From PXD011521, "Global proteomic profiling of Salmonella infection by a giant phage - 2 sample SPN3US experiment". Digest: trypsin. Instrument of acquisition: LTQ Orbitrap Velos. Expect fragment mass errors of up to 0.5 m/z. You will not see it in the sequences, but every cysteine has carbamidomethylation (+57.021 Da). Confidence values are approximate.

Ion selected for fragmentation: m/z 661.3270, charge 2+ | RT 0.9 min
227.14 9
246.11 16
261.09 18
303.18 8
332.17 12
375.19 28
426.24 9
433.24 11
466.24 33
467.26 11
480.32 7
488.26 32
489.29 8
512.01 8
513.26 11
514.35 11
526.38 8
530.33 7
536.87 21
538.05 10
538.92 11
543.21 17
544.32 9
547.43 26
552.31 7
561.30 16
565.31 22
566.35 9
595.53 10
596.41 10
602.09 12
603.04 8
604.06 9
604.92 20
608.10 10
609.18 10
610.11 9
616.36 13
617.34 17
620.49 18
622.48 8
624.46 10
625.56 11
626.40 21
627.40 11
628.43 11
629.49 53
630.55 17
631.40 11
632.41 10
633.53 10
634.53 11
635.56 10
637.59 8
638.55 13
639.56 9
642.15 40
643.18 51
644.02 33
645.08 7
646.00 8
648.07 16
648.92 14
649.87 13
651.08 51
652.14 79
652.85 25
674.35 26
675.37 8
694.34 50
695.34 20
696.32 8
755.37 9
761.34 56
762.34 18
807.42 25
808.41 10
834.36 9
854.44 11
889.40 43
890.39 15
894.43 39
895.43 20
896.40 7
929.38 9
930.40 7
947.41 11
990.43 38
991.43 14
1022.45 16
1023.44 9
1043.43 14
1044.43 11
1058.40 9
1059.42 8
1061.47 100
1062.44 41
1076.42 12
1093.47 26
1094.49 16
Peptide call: LM(ox)ATQSWLEAR - 0.99
PTMs: oxidation on M2; Molecular formula: C57H92N16O18S; Calculated monoisotopic mass: 1320.6496 Da; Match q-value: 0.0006; Neutral mass: 1320.639 Da
Labelled peaks: 246.11 is y2+ +AR, 375.19 is y3+ +E, 488.26 is y4+ +L, 674.35 is y5+ +W, 761.34 is y6+ +S, 889.40 is y7+ +Q, 990.43 is y8+ +T, 1061.47 is y9+ +A, 604.92 is y10++ +M(ox), 261.09 is b2+ +LM(ox), 332.17 is b3+ +A, 433.24 is b4+ +T, 561.30 is b5+ +Q, 834.36 is b7+ +SW, 947.41 is b8+ +L, 1076.42 is b9+ +E, 543.21 is b5-H2O+, 929.38 is b8-H2O+, 1058.40 is b9-H2O+, 652.14 is precursor-H2O++, 489.29 is y4+ isotope, 675.37 is y5+ isotope, 762.34 is y6+ isotope, 890.39 is y7+ isotope, 991.43 is y8+ isotope, 1062.44 is y9+ isotope